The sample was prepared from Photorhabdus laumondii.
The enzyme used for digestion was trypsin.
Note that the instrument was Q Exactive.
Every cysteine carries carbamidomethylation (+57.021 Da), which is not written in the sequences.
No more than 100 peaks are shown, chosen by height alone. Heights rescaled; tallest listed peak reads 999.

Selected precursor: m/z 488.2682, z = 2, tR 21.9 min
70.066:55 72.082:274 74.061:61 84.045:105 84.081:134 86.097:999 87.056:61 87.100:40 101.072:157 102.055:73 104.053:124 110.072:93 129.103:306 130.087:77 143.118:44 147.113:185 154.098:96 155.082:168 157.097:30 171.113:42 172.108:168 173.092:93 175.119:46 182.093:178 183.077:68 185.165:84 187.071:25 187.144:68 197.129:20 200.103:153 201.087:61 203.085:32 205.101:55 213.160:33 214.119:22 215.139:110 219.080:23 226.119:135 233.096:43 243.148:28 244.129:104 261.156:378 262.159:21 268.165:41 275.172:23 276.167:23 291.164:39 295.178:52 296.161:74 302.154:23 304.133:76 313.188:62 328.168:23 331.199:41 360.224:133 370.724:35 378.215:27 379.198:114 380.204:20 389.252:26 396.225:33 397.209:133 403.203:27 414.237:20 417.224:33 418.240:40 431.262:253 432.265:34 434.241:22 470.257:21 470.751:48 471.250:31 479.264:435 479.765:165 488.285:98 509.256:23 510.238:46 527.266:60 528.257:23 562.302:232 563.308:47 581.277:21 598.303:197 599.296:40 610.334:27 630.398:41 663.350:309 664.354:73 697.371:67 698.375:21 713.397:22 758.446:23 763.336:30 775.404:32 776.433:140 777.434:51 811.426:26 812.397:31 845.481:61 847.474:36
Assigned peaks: y1 (147.113) | y2 (261.156) | y3 (360.224) | y4 (431.262) | y5 (562.302) | y6 (663.350) | y7 (776.433) | y8 (847.474) | b2 (200.103) | b3 (313.188) | b4 (414.237) | y1-H2O (129.103) | y1-NH3 (130.087) | y2-H2O (243.148) | y2-NH3 (244.129) | b2-H2O (182.093) | b2-NH3 (183.077) | b3-H2O (295.178) | b3-NH3 (296.161) | b4-H2O (396.225) | b4-NH3 (397.209) | b5-H2O (527.266) | b6-H2O (598.303) | b7-H2O (697.371) | b8-NH3 (812.397) | a1 (101.072) | a2 (172.108) | parent-H2O 2+ (479.264) | internal-AV-CO (143.118) | internal-AV (171.113) | internal-LT-CO (187.144) | internal-LT-H2O (197.129) | internal-MA (203.085) | internal-TM-CO (205.101) | internal-VN (214.119) | internal-LT (215.139) | internal-TM (233.096) | internal-MAV (302.154) | internal-TMA (304.133) | internal-TMAV (403.203) | internal-ALTM (417.224) | imm V (72.082) | imm T (74.061) | imm Q-NH3 (84.045) | imm K-NH3 (84.081) | imm L/I (86.097) | imm N (87.056) | imm M (104.053) | imm L/I 13C (87.100) | y2 13C (262.159) | y4 13C (432.265) | parent-H2O 2+ 13C (479.765) | y5 13C (563.308) | b6-H2O 13C (599.296) | y6 13C (664.354) | b7-H2O 13C (698.375) | y7 13C (777.434)
Candidate sequences:
1. QALTMAVNK (99%)
Modified residues: none; Precursor error: -0.1 ppm; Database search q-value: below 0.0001; Protein: ABC transporter substrate-binding protein (GPY51_08030, A0A6L9JHH2); Protein's organism: Photorhabdus laumondii; Measured neutral mass: 974.522 Da; Stretches of unproven order: none